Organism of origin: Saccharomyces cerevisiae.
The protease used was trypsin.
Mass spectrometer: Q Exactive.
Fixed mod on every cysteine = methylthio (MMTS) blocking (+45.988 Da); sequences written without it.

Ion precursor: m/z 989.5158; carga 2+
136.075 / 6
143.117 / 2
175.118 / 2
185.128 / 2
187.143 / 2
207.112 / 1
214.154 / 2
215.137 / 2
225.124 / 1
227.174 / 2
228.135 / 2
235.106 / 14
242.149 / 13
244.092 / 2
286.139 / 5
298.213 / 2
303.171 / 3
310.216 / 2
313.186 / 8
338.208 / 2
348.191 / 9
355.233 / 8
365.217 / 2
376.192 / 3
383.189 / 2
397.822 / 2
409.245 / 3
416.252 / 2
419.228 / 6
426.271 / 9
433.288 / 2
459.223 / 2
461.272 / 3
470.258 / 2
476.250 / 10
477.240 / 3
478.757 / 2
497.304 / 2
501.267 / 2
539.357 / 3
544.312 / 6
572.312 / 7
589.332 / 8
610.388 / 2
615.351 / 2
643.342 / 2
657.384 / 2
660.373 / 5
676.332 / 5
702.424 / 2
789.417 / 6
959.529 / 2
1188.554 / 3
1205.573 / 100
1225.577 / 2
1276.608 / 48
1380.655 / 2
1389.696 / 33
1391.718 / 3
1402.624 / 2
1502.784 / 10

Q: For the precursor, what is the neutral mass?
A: Using (m/z − 1.00728) × 2, the mass is 1977.017 Da.

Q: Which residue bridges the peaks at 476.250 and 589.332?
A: Here the gap is 113.082, a match for leucine or isoleucine (L/I) with its residue mass of 113.084.

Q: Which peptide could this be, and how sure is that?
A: YALQLLAPCGILAQTSNR, probability 99%

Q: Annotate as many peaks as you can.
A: y11 at 1205.57 | y12 at 1276.61 | y13 at 1389.70 | b2 at 235.11 | internal LQ at 242.15 | y14 at 1502.78 | b4 at 476.25 | internal ALQL at 426.27 | b3 at 348.19 | internal LQL at 355.23 | b5 at 589.33 | internal ALQ at 313.19 | b5-NH3 at 572.31 | y7 at 789.42 | imm. Y at 136.08 | y6 at 676.33 | y4 at 477.24 | y11-NH3 at 1188.55 | y3 at 376.19 | internal AL at 185.13 | y9 at 959.53 | b4-NH3 at 459.22 | y1 at 175.12 | b6 at 702.42 | internal LQ-CO at 214.15 | internal LL at 227.17 | internal LLA at 298.21 | a2 at 207.11

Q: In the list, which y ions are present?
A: y1, y3, y4, y6, y7, y9, y11, y12, y13 and y14.

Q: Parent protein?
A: RuvB-like protein 1 (RVB1, Q03940), residues 414 to 431.

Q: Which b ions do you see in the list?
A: b2, b3, b4, b5 and b6.

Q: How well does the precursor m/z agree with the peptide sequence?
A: Computed m/z 989.5161, giving -0.3 ppm error.